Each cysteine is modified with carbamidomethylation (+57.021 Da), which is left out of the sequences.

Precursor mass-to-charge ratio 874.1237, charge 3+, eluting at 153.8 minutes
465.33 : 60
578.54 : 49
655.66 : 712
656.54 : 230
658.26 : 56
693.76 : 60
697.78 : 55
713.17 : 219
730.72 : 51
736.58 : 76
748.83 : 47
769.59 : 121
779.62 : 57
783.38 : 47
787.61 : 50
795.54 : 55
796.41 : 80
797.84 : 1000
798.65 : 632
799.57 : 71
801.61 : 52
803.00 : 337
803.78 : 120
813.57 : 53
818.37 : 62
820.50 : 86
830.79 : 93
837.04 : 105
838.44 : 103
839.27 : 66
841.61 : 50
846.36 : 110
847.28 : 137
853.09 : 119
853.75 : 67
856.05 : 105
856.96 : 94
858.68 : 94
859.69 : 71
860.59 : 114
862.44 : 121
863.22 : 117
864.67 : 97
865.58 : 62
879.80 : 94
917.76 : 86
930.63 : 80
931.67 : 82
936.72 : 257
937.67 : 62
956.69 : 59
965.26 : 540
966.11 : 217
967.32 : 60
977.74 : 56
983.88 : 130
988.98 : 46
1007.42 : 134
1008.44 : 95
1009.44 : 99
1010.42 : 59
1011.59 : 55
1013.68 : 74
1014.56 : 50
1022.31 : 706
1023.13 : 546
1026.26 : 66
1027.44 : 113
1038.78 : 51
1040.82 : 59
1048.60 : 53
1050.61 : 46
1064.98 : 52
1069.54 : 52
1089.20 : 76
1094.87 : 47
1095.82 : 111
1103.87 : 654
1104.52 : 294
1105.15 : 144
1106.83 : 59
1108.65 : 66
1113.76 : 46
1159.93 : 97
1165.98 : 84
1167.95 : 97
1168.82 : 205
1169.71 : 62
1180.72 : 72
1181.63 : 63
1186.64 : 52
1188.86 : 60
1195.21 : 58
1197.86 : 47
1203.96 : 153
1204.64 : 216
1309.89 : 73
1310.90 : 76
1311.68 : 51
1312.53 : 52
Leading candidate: ITAEYNGNYGLDPALVLRPLMSGR, high
PTMs: none
Formula: C116H186N32O35S
Calculated mass: 2619.3479 Da
Precursor error: +0.5 ppm
Explained intensity: 39%
Bond coverage: 11 of 23
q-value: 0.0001
Measured neutral mass: 2619.349 Da
Peaks accounted for: y12^2 = 655.66 | y13^2 = 713.17 | y14^2 = 769.59 | y15^2 = 797.84 | y22^3 = 803.00 | b16^2 or b8-NH3 = 846.36 | y16^2 = 879.80 | y17^2 = 936.72 | y18^2 = 965.26 | b9-NH3 = 1009.44 | b9-NH3 isotope = 1010.42 | y19^2 = 1022.31 | y20^2 = 1103.87 | y21^2 = 1167.95 | y22^2 = 1203.96 | y12 = 1309.89

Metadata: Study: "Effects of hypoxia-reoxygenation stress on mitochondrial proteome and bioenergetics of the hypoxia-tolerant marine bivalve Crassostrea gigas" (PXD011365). Species: Magallana gigas. Experimental condition: material: gill mitochondria; extract: phosphoprotein-enriched mitochondrial proteins. Cleaved with trypsin. The fragments were produced by CID. Fragment tolerance: 0.5 m/z.